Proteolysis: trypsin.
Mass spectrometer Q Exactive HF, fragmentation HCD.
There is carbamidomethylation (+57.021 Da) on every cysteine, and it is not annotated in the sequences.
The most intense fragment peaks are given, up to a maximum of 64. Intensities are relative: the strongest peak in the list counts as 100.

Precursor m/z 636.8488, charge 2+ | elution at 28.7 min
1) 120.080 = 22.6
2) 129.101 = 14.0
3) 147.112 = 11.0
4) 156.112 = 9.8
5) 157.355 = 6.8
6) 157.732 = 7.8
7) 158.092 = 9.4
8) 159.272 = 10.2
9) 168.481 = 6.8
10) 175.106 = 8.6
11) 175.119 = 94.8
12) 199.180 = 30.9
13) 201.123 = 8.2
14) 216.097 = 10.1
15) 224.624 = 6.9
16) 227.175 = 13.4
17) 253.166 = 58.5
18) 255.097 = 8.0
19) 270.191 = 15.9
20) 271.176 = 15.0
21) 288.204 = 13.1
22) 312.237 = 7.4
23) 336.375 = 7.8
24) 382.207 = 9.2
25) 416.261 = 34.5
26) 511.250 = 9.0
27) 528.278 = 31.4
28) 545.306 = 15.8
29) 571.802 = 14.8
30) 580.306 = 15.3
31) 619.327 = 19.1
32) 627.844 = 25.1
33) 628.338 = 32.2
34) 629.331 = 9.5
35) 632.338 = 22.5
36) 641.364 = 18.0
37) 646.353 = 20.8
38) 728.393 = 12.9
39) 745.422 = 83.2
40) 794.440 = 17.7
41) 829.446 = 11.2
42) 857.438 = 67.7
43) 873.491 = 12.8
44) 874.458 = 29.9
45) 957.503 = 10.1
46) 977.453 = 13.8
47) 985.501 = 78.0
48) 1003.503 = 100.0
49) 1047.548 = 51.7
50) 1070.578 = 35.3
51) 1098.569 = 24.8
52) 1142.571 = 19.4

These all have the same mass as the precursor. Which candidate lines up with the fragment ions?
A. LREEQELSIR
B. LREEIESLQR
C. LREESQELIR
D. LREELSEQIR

Candidate D: LREELSEQIR. How many b and y ions match? 10 for A, 12 for B, 10 for C and 16 for D.

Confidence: confident
Peak annotations:
mz,ion
158.092,y1-NH3
175.119,y1
201.123,LS internal
253.166,b2-NH3
270.191,b2
271.176,y2-NH3
288.204,y2
382.207,b3-NH3
416.261,y3
511.250,b4-NH3
528.278,b4
545.306,y4
571.802,y9-NH3^2
580.306,y9^2
627.844,prec-H2O^2
628.338,prec-NH3^2
632.338,y5
641.364,b5
728.393,b6
745.422,y6
829.446,a7
857.438,b7
874.458,y7
957.503,a8
985.501,b8
1003.503,y8
1070.578,a9
1098.569,b9
1142.571,y9-NH3